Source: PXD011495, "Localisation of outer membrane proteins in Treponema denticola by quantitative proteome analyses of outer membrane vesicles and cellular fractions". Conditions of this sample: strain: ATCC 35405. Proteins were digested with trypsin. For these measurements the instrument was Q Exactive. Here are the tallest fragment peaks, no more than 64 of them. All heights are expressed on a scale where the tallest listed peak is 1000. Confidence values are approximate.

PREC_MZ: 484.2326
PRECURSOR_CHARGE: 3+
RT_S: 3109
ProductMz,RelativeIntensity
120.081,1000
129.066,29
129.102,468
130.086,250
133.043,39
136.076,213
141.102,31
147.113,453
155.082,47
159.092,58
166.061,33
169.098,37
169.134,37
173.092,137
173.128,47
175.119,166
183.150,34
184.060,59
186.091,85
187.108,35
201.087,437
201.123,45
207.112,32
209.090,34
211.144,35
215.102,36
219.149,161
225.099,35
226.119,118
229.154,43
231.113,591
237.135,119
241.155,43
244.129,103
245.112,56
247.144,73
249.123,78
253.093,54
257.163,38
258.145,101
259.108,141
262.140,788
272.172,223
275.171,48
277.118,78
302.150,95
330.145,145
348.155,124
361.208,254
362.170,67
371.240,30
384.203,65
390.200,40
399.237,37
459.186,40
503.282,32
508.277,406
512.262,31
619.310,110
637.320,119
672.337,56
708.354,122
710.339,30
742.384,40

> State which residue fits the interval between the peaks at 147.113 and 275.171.
A gap of 128.058 fits glutamine (Q), residue mass 128.059.

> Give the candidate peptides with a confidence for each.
{"VHFQC(+57.02)EFLDQK": "99%"}

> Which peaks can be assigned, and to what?
imm F 120.081, y1-18 129.102, y1-17 130.086, imm C(cam) 133.043, y1 147.113, b2 237.135, y2-18 257.163, y2-17 258.145, y2 275.171, b3 384.203, y3 390.200, y4 503.282, b4 512.262

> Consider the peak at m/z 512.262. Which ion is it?
m/z 512.262 is labelled b4, which refers to the first 4 residues (VHFQ), charge 1+.

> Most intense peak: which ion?
The peak at m/z 120.081 belongs to imm F, i.e. the immonium ion of phenylalanine.